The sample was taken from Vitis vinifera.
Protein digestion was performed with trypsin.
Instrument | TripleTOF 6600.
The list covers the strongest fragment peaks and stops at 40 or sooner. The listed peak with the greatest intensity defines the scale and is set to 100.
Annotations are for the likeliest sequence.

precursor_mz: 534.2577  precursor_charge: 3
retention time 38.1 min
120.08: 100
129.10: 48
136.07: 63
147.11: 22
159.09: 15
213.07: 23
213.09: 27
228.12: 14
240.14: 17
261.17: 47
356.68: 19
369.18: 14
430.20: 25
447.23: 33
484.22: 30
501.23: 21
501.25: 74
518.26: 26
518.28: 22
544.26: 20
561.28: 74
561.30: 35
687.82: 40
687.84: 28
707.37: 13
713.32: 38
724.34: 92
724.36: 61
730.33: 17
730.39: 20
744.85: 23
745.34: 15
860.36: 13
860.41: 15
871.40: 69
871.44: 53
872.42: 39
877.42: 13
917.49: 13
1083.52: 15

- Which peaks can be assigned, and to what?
  147.11 y1 +K, 447.23 y3 +WN, 561.28 y4 +N, 724.34 y5 +Y, 871.40 y6 +F, 1083.52 y8 +PD, 518.28 b4, 730.33 b6 +PD, 877.42 b7 +F, 129.10 y1-H2O, 430.20 y3-NH3, 544.26 y4-NH3, 120.08 b2-H2O^2, 501.25 b4-NH3, 713.32 b6-NH3, 356.68 b6-H2O^2, 860.41 b7-NH3, 213.09 internal PD, 136.07 immonium Y, 159.09 immonium W, 872.42 y6 13C

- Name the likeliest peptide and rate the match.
  QKFNPDFYNWNK, probability 99%

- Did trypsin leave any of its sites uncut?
  Missed sites: 1, after K2.

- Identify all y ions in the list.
  y1, y3, y4, y5, y6 and y8.

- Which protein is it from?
  Pectin acetylesterase (VitviT2T_002867, A0ABY9BK45), residues 146 to 157; number of other genes with the same peptide: 2.

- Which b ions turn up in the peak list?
  b4, b6 and b7.